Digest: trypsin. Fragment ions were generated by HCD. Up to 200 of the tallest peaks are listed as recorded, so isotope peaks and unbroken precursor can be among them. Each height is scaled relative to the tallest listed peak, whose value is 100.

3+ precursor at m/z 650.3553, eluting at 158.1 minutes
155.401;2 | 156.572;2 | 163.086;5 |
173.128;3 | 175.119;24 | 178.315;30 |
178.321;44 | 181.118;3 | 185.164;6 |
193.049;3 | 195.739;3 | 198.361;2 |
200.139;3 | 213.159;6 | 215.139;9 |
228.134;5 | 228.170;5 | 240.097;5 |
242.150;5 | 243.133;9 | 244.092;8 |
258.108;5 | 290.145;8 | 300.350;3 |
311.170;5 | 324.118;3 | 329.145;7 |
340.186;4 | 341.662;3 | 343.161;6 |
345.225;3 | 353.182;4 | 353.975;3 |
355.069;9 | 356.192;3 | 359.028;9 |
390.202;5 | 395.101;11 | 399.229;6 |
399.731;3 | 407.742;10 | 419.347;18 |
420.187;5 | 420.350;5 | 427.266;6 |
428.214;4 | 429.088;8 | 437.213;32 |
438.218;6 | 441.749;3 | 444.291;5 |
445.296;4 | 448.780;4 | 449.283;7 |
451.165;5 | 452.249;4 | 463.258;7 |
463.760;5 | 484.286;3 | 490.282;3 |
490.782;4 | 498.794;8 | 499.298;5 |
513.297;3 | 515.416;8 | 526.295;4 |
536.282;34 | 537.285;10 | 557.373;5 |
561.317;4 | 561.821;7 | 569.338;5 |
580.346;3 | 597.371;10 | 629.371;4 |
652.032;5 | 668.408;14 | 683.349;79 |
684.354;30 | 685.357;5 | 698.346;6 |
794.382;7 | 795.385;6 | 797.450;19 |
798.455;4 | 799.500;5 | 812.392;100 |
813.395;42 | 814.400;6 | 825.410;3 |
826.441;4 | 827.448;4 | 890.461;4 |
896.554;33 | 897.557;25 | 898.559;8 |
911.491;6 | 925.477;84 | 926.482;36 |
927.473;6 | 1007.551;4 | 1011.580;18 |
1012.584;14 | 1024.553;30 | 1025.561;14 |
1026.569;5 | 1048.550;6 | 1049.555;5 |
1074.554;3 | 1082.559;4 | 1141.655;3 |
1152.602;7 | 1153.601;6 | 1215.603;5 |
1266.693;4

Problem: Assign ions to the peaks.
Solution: 175.119 y1 +R | 290.145 y2 +D | 437.213 y3 +F | 536.282 y4 +V | 683.349 y5 +F | 812.392 y6 +E | 925.477 y7 +L | 1024.553 y8 +V | 1152.602 y9 +Q | 228.170 b2 +VK | 427.266 b4 +QA | 484.286 b5 +G | 597.371 b6 +L | 668.408 b7 +A | 797.450 b8 +E | 399.229 b8++ | 463.258 b9++ +Q | 569.338 b11++ +VL | 1266.693 b12 +E | 420.187 y3-NH3 | 794.382 y6-H2O | 580.346 b6-NH3 | 1007.551 b10-NH3 | 185.164 internal-VL-CO | 200.139 internal-QV-CO | 213.159 internal-VL | 215.139 internal-LE-CO | 228.134 internal-QV | 240.097 internal-EQ-H2O | 242.150 internal-AGL | 243.133 internal-LE | 258.108 internal-EQ | 329.145 internal-AEQ | 390.202 internal-LEF | 428.214 internal-AEQV | 399.731 b8++ 13C | 438.218 y3 13C | 463.760 b9++ 13C | 537.285 y4 13C | 684.354 y5 13C | 685.357 y5 13C2 | 795.385 y6-H2O 13C | 798.455 b8 13C | 813.395 y6 13C | 814.400 y6 13C2 | 926.482 y7 13C | 1025.561 y8 13C | 1026.569 y8 13C2 | 1153.601 y9 13C

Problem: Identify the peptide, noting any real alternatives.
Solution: {"VKQAGLAEQVLEFVFDR": 0.99}

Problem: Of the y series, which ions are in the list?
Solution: y1, y2, y3, y4, y5, y6, y7, y8 and y9.

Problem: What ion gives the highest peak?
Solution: The annotation at m/z 812.392 is y6, which stands for the last 6 residues (EFVFDR), charge 1+.

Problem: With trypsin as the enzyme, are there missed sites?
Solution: 1, located after K2.

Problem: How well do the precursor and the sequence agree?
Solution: Calculated m/z 650.3545 implies an error of +1.2 ppm.